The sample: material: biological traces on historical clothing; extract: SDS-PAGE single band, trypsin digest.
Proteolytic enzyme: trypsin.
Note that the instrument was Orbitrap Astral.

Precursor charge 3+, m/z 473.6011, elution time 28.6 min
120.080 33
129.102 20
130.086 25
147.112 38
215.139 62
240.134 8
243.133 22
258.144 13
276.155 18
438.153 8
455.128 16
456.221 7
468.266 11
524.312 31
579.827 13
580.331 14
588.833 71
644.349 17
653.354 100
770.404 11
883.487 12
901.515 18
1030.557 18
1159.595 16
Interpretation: IEELRLELFEK
P(correct): 0.30
Alternative assignments: LEEIRLELFEK, 0.30; IEEIRLELFEK, 0.30; IEELRIEIFEK, 0.10
I/L variants: identical fragment masses.
Fragment matches, assuming the first: 120.080 is immonium F; 129.102 is y1-H2O; 130.086 is y1-NH3; 147.112 is y1; 215.139 is a2; 243.133 is b2; 258.144 is y2-H2O; 276.155 is y2; 524.312 is y8++; 579.827 is y9-H2O++; 580.331 is y9-H2O++ isotope; 588.833 is y9++; 644.349 is y10-H2O++; 653.354 is y10++; 883.487 is b7